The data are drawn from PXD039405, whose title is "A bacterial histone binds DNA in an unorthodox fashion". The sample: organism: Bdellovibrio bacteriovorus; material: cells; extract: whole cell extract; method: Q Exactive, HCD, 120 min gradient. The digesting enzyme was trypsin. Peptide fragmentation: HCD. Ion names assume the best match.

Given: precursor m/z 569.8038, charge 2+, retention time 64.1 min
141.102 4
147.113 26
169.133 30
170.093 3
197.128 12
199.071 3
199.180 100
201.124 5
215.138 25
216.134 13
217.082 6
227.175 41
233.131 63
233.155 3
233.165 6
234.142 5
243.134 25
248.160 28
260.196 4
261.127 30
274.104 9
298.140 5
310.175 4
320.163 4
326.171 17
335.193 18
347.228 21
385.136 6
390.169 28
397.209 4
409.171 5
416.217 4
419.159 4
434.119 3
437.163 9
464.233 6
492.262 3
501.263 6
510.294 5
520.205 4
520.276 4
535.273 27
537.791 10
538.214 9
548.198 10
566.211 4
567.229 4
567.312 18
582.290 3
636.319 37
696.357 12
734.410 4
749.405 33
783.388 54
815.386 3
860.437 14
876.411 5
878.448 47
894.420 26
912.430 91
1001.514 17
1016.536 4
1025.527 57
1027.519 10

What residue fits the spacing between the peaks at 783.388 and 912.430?
For a gap of 129.042, the match is glutamate (E), with residue mass 129.043.

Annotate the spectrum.
147.113 is y_1 +K, 248.160 is y_2 +T, 347.228 is y_3 +V, 510.294 is y_4 +Y, 567.312 is y_5 +G, 696.357 is y_6 +E, 783.388 is y_7 +S, 912.430 is y_8 +E, 227.175 is b_2 +IL, 894.420 is y_8-H2O, 199.180 is a_2, 199.071 is internal-ES-H2O, 201.124 is internal-VT, 215.138 is internal-LE-CO, 217.082 is internal-ES, 243.134 is internal-LE, 274.104 is internal-SEG, 320.163 is internal-GYV, 437.163 is internal-SEGY

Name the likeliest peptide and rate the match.
ILESEGYVTK
Match confidence: secure, 99%
Lower-ranked matches: none close

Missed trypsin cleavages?
No missed sites.

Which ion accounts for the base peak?
The peak at m/z 199.180 is assigned to a_2, which represents the first 2 residues (IL), charge 1+, minus CO.

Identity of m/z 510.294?
At m/z 510.294: y_4, corresponding to the last 4 residues (YVTK), charge 1+.

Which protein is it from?
Response regulator (B9G79_16500, A0A1Z3NC67, Bdellovibrio bacteriovorus), residues 62 to 71; it is shared, with other genes numbering 1.